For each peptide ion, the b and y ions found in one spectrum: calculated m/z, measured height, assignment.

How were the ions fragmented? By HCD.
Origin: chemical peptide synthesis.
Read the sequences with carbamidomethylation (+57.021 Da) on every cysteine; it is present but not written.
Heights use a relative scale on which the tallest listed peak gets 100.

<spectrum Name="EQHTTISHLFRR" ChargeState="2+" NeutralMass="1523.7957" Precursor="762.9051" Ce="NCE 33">
<Mz>175.119 258.108 395.167 496.215 565.825 591.373 597.263 634.355 675.849 698.384 710.347 815.464 928.548 1029.595 1130.643 1350.691</Mz>
<i>100 6 45 12 10 7 8 50 14 88 6 14 10 7 19 33</i>
<label>"y1" "b2" "b3" "b4" "y9^2+" "y4" "b5" "y10^2+" "b11^2+" "y11^2+" "b6" "y6" "y7" "y8" "y9" "b11"</label>
</spectrum>

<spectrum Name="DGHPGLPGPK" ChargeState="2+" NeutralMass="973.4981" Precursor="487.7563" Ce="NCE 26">
<Mz>147.113 244.166 301.187 310.115 333.203 366.177 398.240 401.732 407.167 430.243 464.189 511.324 568.345 577.273 665.398 674.326 731.347 802.457</Mz>
<i>1 3 1 54 2 1 14 18 1 6 1 1 5 4 100 1 3 1</i>
<label>"y1" "y2" "y3" "b3" "y7^2+" "b8^2+" "y4" "y8^2+" "b4" "y9^2+" "b5" "y5" "y6" "b6" "y7" "b7" "b8" "y8"</label>
</spectrum>

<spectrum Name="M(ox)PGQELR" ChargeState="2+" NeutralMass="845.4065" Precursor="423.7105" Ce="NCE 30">
<Mz>175.119 245.095 288.203 302.117 350.193 417.246 545.304 602.326 699.378</Mz>
<i>50 15 74 4 77 20 31 100 83</i>
<label>"y1" "b2" "y2" "b3" "y6^2+" "y3" "y4" "y5" "y6"</label>
</spectrum>

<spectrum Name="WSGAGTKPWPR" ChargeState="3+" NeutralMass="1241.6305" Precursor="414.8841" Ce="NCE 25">
<Mz>175.119 272.172 274.119 278.156 331.140 342.203 392.727 402.177 421.238 456.756 458.251 485.267 528.783 555.304 683.399 784.446 841.468 912.505</Mz>
<i>2 9 6 19 1 4 1 1 15 17 5 61 100 57 5 1 3 1</i>
<label>"y1" "y2" "b2" "y4^2+" "b3" "y5^2+" "y6^2+" "b4" "y7^2+" "y8^2+" "y3" "y9^2+" "y10^2+" "y4" "y5" "y6" "y7" "y8"</label>
</spectrum>

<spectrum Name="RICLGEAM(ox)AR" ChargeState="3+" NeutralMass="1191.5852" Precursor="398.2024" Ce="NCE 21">
<Mz>175.119 197.099 215.615 232.618 246.156 270.192 272.157 297.139 300.668 325.650 365.189 382.192 393.191 400.708 430.223 464.229 474.225 543.307 593.271 600.329 650.293 729.371 763.377 800.408</Mz>
<i>3 2 22 11 10 8 7 2 36 4 3 2 21 2 100 64 1 32 35 74 45 19 3 4</i>
<label>"y1" "y3^2+" "b3^2+" "y4^2+" "y2" "b2" "b4^2+" "y5^2+" "b5^2+" "y6^2+" "b6^2+" "y7^2+" "y3" "b7^2+" "b3" "y4" "b8^2+" "b4" "y5" "b5" "y6" "b6" "y7" "b7"</label>
</spectrum>

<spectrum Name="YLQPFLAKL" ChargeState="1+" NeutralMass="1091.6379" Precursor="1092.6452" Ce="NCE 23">
<Mz>405.213 444.318 649.334 688.439 762.419 816.498 833.456 961.551</Mz>
<i>9 6 11 100 55 14 86 47</i>
<label>"b3" "y4" "b5" "y6" "b6" "y7" "b7" "b8"</label>
</spectrum>

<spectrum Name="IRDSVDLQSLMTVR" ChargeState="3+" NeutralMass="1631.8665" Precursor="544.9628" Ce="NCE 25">
<Mz>175.119 343.677 353.699 375.235 400.219 464.248 506.276 507.764 571.320 619.360 680.350 686.347 706.392 760.398 799.431 834.450 927.489 1014.521</Mz>
<i>17 14 6 22 20 17 99 16 15 29 14 89 100 45 47 13 15 11</i>
<label>"y1" "b6^2+" "y6^2+" "y3" "b7^2+" "b8^2+" "y4" "b9^2+" "b5" "y5" "b12^2+" "b6" "y6" "y13^2+" "b7" "y7" "b8" "b9"</label>
</spectrum>

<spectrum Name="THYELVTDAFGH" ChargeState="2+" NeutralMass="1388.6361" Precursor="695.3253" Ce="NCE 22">
<Mz>156.077 213.098 239.114 360.167 402.177 431.204 531.220 546.231 644.304 644.801 647.278 743.372 746.347 844.420 859.431 959.447 988.473 1030.484 1151.537 1177.552 1234.574</Mz>
<i>15 13 85 6 24 11 16 8 19 20 26 21 24 4 18 9 30 10 100 9 13</i>
<label>"y1" "y2" "b2" "y3" "b3" "y4" "b4" "y5" "b5" "y11^2+" "y6" "b6" "y7" "b7" "y8" "b8" "y9" "b9" "y10" "b10" "b11"</label>
</spectrum>

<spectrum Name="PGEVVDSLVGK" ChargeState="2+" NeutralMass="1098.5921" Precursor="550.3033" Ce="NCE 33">
<Mz>147.113 155.081 204.134 284.124 303.203 383.193 416.287 482.261 503.319 597.288 618.346 684.320 717.414 797.404 816.483 896.472 945.525 1002.547</Mz>
<i>35 68 70 100 33 56 6 15 35 18 39 7 73 12 43 8 29 86</i>
<label>"y1" "b2" "y2" "b3" "y3" "b4" "y4" "b5" "y5" "b6" "y6" "b7" "y7" "b8" "y8" "b9" "y9" "y10"</label>
</spectrum>

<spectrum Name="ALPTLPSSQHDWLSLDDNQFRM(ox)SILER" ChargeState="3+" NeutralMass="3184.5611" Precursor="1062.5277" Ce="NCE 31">
<Mz>175.119 185.128 282.181 383.229 417.246 496.313 534.287 593.366 655.338 712.851 770.365 870.423 926.965 1020.004 1077.518 1146.047 1210.077 1253.593 1297.109 1309.668 1345.635 1424.695 1501.227</Mz>
<i>37 13 6 32 4 10 7 7 17 13 5 11 5 26 11 12 6 7 12 8 100 5 9</i>
<label>"y1" "b2" "b3" "b4" "y3" "b5" "y8^2+" "b6" "y10^2+" "y11^2+" "y12^2+" "y14^2+" "y15^2+" "y16^2+" "y17^2+" "y18^2+" "y19^2+" "y20^2+" "y21^2+" "y10" "y22^2+" "y11" "y25^2+"</label>
</spectrum>

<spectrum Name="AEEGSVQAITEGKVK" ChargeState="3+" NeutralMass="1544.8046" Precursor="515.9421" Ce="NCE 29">
<Mz>147.113 201.087 246.181 330.130 331.198 374.276 387.740 423.258 431.298 487.287 536.822 560.340 573.251 580.338 608.848 661.388 673.370 701.310 737.891 772.347 774.472 845.509 973.568 1072.636</Mz>
<i>21 91 14 3 10 3 6 8 22 13 19 19 3 12 57 100 92 4 11 9 43 65 36 3</i>
<label>"y1" "b2" "y2" "b3" "y6^2+" "y3" "y7^2+" "y8^2+" "y4" "y9^2+" "y10^2+" "y5" "b6" "y11^2+" "y12^2+" "y6" "y13^2+" "b7" "y14^2+" "b8" "y7" "y8" "y9" "y10"</label>
</spectrum>

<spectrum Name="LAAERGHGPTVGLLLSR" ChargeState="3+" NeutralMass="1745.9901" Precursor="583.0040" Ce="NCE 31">
<Mz>175.119 185.128 262.151 368.198 375.235 385.208 396.709 445.236 478.300 488.319 495.759 506.811 545.294 573.804 598.331 601.403 630.346 658.425 681.902 686.888 735.390 743.430 746.423 757.493 781.942 786.946 792.411 817.460 955.594 1012.615</Mz>
<i>28 27 8 14 20 4 26 9 20 31 31 9 33 29 4 19 19 100 5 15 39 5 10 33 91 9 38 79 6 11</i>
<label>"y1" "b2" "y2" "b7^2+" "y3" "b4" "b8^2+" "b9^2+" "y9^2+" "y4" "b10^2+" "y10^2+" "b11^2+" "b12^2+" "b6" "y5" "b13^2+" "y6" "y13^2+" "b14^2+" "b7" "b15^2+" "y14^2+" "y7" "y15^2+" "b16^2+" "b8" "y16^2+" "y9" "y10"</label>
</spectrum>